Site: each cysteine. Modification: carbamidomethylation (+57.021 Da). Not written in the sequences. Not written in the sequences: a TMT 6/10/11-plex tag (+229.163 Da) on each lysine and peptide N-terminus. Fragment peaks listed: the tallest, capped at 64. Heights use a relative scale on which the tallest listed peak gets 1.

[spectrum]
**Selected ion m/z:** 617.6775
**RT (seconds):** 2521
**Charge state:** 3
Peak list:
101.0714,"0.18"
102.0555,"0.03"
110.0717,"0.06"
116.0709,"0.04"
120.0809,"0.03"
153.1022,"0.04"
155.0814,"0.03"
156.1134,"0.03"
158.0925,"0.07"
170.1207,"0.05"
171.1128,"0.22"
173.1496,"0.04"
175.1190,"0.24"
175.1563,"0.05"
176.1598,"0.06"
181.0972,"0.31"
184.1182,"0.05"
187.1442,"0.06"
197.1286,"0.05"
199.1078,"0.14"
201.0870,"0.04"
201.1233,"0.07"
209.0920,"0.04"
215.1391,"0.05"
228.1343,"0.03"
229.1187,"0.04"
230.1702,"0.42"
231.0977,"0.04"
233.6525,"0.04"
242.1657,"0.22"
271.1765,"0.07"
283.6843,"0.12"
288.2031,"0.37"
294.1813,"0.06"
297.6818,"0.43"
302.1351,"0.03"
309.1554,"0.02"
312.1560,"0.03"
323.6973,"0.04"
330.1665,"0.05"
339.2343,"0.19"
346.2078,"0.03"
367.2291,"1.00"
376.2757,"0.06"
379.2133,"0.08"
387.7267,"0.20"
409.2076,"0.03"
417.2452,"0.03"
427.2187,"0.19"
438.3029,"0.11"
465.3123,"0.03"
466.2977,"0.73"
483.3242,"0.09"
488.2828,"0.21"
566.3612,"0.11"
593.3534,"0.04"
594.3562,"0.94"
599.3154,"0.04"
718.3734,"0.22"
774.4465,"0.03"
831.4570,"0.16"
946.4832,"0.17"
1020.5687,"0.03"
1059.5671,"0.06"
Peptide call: HVQPTLDLTEAELR, 99%
Modified residues: only the fixed ones | Formula: C78[13C]4H136N21[15N]O26 | Calculated monoisotopic mass: 1850.0101 Da | Mass error: +0.3 ppm | Intensity explained: 86% | Bonds covered: 12 of 13 | From protein: Chondroitin sulfate proteoglycan 4 (Cspg4, Q8VHY0) | Location: 452-465 | Residues the ladder does not order: T9-E10
Fragment ions: {"y(1)": 175.1190, "y(2)": 288.2031, "y(3)": 417.2452, "y(4)": 488.2828, "y(6)": 718.3734, "y(7)": 831.4570, "y(8)": 946.4832, "y(9)": 1059.5671, "b(1)": 367.2291, "b(1)++": 184.1182, "b(2)": 466.2977, "b(2)++": 233.6525, "b(3)": 594.3562, "b(3)++": 297.6818, "b(4)++": 346.2078, "b(7)": 1020.5687, "y(1)-NH3": 158.0925, "y(2)-NH3": 271.1765, "y(5)-H2O": 599.3154, "b(5)-H2O": 774.4465, "b(5)-H2O++": 387.7267, "a(1)": 339.2343, "a(2)": 438.3029, "a(3)": 566.3612, "int(PT-CO)": 171.1128, "int(PT-H2O)": 181.0972, "int(TL-CO)": 187.1442, "int(TL-H2O)": 197.1286, "int(PT)": 199.1078, "int(EA)": 201.0870, "int(LD-CO)": 201.1233, "int(TL)": 215.1391, "int(VQ)": 228.1343, "int(LD)": 229.1187, "int(TE)": 231.0977, "int(TEA)": 302.1351, "int(TLD-H2O)": 312.1560, "int(TLD)": 330.1665, "int(PTLD)": 427.2187, "immonium Q": 101.0714, "immonium E": 102.0555, "immonium H": 110.0717, "intact tag": 230.1702}

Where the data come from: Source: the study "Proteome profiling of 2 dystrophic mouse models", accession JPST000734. This one is from Mus musculus. The sample: strain: C57BL/6 background; material: tibialis anterior muscle; health: mixed: healthy and Duchenne muscular dystrophy models; multiplexed genotypes: wild type, mdx, mdx52 (3 mice each); fraction: IEF fraction 66. The sample was digested using trypsin. These are HCD spectra acquired on Q Exactive.